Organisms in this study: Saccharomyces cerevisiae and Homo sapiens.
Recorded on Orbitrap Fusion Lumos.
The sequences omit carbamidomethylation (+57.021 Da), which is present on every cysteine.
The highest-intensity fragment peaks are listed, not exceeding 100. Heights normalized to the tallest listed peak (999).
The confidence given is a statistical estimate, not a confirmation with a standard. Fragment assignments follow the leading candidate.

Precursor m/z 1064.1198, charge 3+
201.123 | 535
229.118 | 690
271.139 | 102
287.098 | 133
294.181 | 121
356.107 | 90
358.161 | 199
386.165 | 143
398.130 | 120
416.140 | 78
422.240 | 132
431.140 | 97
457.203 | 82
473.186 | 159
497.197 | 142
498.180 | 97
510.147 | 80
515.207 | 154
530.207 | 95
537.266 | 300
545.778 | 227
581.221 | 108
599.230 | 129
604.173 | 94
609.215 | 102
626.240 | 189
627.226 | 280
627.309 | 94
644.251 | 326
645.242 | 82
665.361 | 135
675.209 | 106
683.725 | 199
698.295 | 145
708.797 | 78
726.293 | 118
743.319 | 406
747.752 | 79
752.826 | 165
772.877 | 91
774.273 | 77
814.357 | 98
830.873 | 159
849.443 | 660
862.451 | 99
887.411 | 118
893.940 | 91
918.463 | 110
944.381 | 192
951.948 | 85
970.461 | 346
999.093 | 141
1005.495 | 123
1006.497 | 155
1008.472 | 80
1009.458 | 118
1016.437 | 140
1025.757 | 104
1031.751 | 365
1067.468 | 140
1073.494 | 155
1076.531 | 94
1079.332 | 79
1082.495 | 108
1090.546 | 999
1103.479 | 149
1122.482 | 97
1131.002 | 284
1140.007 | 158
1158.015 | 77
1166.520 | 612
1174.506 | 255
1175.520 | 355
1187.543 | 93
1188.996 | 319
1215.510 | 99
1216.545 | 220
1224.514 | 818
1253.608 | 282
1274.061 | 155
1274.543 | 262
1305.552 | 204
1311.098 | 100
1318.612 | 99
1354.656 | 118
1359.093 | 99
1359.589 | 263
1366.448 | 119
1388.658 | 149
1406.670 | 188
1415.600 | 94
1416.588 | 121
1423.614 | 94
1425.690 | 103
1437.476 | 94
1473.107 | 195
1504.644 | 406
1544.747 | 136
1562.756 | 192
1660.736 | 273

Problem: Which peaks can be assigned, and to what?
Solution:
- 294.181: y2 +FK
- 422.240: y3 +Q
- 537.266: y4 +D
- 665.361: y5 +K
- 849.443: y7 +PS
- 1016.437: y8 +S[Phospho]
- 1103.479: y9 +S
- 1174.506: y10 +A
- 1305.552: y11 +M
- 1504.644: y13 +AQ
- 752.826: y13(2+)
- 1660.736: y15 +GV
- 830.873: y15(2+)
- 887.411: y16(2+) +I
- 1188.996: y21(2+)
- 1224.514: y22(2+) +A
- 1359.589: y25(2+) +GNV
- 229.118: b2 +VE
- 358.161: b3 +E
- 473.186: b4 +D
- 530.207: b5 +G
- 644.251: b6 +N
- 743.319: b7 +V
- 814.357: b8 +A
- 918.463: y8-H3PO4
- 1005.495: y9-H3PO4
- 1076.531: y10-H3PO4
- 1415.600: y12-H2O
- 1416.588: y12-NH3
- 708.797: y12-NH3(2+)
- 1406.670: y13-H3PO4
- 1562.756: y15-H3PO4
- 1082.495: y20-H3PO4(2+)
- 1122.482: y20-H2O(2+)
- 1140.007: y21-H3PO4(2+)
- 1175.520: y22-H3PO4(2+)
- 1215.510: y22-H2O(2+)
- 1473.107: y27-NH3(2+)
- 626.240: b6-H2O
- 627.226: b6-NH3
- 726.293: b7-NH3
- 201.123: a2
- 271.139: GNV internal
- 287.098: DGN internal
- 386.165: DGNV internal
- 416.140: EDGN internal
- 431.140: EEDG internal
- 1006.497: y9-H3PO4+i

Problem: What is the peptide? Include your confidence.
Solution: VEEDGNVADEDDEIGVAQMASS[Phospho]PSKDQFK (high)

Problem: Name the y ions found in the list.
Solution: y2, y3, y4, y5, y7, y8, y9, y10, y11, y13, y15, y16, y21, y22 and y25.

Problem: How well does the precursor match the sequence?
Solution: The mass error is +1.3 ppm, as the calculated m/z is 1064.1184.